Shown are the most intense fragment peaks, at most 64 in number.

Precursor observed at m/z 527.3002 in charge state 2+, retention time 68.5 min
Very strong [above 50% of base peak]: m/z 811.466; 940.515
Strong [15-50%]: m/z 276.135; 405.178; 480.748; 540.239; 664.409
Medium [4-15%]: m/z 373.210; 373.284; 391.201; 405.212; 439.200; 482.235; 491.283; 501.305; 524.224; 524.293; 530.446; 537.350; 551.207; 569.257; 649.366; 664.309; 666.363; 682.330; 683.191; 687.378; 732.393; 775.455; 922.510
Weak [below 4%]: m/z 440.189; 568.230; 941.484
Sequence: IEFQYLIK, probability 0.95
Chemical formula: C52H80N10O13 | Theoretical neutral mass: 1052.5906 Da | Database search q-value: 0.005 | Protein's organism: Flavobacterium johnsoniae | Observed mass: 1052.586 Da | Residues the ladder does not order: Q4-Y5, L6-K8
Annotated peaks: int(FQ) 276.135 | y(3) 373.284 | int(EFQ) 405.178 | int(QYL) 405.212 | int(FQY) 439.200 | b(5)-NH3 664.309 | y(5) 664.409 | y(6) 811.466 | y(7)-H2O 922.510 | y(7) 940.515

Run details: Sample species: Flavobacterium johnsoniae. Conditions of this sample: medium: CYE medium. The protease here was trypsin. MS used: timsTOF Pro.